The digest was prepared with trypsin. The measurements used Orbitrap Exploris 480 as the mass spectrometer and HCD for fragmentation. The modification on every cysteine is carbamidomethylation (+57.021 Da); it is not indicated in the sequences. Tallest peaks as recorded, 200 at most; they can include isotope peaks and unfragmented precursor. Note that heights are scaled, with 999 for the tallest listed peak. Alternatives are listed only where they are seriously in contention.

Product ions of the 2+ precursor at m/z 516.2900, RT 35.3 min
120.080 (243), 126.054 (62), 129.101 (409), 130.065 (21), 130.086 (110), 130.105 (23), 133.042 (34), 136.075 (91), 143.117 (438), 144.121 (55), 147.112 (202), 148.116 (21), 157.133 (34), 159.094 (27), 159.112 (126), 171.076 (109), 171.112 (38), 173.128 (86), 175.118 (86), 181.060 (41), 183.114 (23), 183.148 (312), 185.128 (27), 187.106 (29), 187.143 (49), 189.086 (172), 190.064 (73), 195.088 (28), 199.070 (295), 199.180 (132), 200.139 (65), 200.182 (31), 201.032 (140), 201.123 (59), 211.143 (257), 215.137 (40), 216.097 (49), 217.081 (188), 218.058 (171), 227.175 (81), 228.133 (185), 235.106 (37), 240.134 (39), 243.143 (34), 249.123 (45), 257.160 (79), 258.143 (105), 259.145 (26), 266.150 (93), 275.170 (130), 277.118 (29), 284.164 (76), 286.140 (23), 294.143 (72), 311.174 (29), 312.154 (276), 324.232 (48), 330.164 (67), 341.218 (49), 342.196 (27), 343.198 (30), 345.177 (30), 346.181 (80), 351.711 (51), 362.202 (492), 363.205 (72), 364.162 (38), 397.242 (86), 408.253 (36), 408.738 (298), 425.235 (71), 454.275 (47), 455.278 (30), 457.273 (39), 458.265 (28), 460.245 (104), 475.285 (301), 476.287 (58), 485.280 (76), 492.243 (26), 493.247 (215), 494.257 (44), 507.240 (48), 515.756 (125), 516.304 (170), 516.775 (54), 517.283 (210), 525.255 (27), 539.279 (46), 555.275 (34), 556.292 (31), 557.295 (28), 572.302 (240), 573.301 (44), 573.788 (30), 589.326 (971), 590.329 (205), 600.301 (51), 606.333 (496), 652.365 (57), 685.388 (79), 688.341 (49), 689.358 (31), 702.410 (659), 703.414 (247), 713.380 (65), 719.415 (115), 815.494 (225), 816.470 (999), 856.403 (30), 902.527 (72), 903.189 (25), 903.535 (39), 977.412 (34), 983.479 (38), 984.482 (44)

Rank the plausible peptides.
1) ESLLNLSQK (confidence 0.99)

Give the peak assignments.
589.326 is y(5), 702.410 is y(6), 362.202 is y(3), 129.101 is y(1)-H2O, 475.285 is y(4), 199.070 is b(2)-H2O, 312.154 is b(3)-H2O, 703.414 is y(6) M+1, 572.302 is y(5)-NH3, 815.494 is y(7), 590.329 is y(5) M+1, 147.112 is y(1), 217.081 is b(2), 228.133 is internal LN, 189.086 is a(2), 199.180 is internal LL-CO, 275.170 is y(2), 130.086 is y(1)-NH3, 258.143 is y(2)-NH3, 173.128 is internal SL-CO, 227.175 is internal LL, 257.160 is y(2)-H2O, 685.388 is y(6)-NH3, 902.527 is y(8), 363.205 is y(3) M+1, 425.235 is b(4)-H2O, 330.164 is b(3), 200.139 is internal LN-CO, 201.123 is internal SL, 476.287 is y(4) M+1, 652.365 is b(6)-H2O, 351.711 is y(6)++, 341.218 is internal LLN, 216.097 is internal SQ, 539.279 is b(5)-H2O, 573.301 is y(5)-NH3 M+1, 903.535 is y(8) M+1, 457.273 is y(4)-H2O, 408.253 is y(7)++, 200.182 is internal LL-CO M+1, 343.198 is y(6)-NH3++, 345.177 is y(3)-NH3, 259.145 is y(2)-NH3 M+1, 130.105 is y(1)-H2O M+1, 148.116 is y(1) M+1

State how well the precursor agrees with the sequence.
Against the calculated m/z of 516.2902, the error is -0.4 ppm.